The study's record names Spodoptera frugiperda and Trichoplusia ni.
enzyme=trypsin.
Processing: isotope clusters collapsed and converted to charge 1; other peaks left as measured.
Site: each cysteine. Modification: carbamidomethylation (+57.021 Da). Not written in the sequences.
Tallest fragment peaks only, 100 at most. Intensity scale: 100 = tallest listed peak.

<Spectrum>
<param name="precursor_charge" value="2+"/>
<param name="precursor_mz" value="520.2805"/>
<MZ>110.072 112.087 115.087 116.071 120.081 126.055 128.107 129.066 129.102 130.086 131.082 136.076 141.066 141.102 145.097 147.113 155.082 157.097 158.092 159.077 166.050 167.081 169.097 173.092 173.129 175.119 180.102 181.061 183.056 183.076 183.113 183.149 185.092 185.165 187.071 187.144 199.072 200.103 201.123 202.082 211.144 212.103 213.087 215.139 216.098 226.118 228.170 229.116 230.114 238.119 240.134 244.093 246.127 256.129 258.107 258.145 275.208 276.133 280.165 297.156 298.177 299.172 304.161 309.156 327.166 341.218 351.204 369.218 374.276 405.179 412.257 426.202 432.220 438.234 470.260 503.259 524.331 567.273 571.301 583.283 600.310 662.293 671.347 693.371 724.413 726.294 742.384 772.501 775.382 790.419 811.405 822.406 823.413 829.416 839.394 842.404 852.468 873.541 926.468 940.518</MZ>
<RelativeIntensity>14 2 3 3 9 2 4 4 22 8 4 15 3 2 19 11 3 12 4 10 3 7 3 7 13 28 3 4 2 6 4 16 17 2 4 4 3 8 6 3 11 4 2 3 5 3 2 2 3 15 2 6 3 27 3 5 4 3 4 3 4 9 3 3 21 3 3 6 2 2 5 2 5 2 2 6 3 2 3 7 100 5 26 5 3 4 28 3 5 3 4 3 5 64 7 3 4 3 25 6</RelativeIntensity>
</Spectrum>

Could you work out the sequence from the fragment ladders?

The precursor, m/z 520.2805 with charge state 2+, has neutral mass 1038.546 Da.

y series from the C-terminal end, starting value H2O + H+ (19.018):
y1 175.119: +156.101 = R
y2 304.161: +129.042 = E
y? 432.220: +128.059 = tentatively Q, or A + G, order unknown
y? 503.259: +71.039 = A
y? 600.310: +97.051 = P
y? 671.347: +71.037 = A
y? 742.384: +71.037 = A
y? 829.416: +87.032 = S
y? 926.468: +97.052 = P
Gap between the last y ion and the whole peptide (MH+): 113.09 = L/I

The b series is read from the N-terminus and starts from a proton (1.007):
b2 211.144: +210.137 = tentatively L/I + P, order unknown
b3 298.177: +87.033 = S

From these steps alone: LPSAAPA(128.059 Da)ER. Leu and Ile weigh the same, so both are written L.

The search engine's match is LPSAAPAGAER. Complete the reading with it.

The gap of 128.059 is GA, calculated 128.059.
Calculated mass 1038.546 Da; observed 1038.546 Da.

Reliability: 99%
Peak annotations: 112.087 = Imm-R-NH3, 129.066 = internal AG, 131.082 = internal SA-CO, 141.066 = internal SA-H2O, 141.102 = internal AP-CO, 157.097 = internal PS-CO, 158.092 = y1-NH3, 159.077 = internal SA, 167.081 = internal PS-H2O, 169.097 = internal AP, 175.119 = y1, 183.149 = a2, 185.092 = internal PS, 200.103 = internal AGA, 211.144 = b2, 212.103 = internal SAA-H2O, 226.118 = internal PAG, 230.114 = internal SAA, 238.119 = internal PSA-H2O, 240.134 = internal AAP, 256.129 = internal PSA, 258.107 = internal GAE, 280.165 = b3-H2O, 297.156 = internal APAG, 298.177 = b3, 304.161 = y2, 327.166 = internal PSAA, 351.204 = b4-H2O, 432.220 = y4, 503.259 = y5, 583.283 = y6-NH3, 600.310 = y6, 671.347 = y7, 742.384 = y8, 811.405 = y9-H2O, 829.416 = y9, 926.468 = y10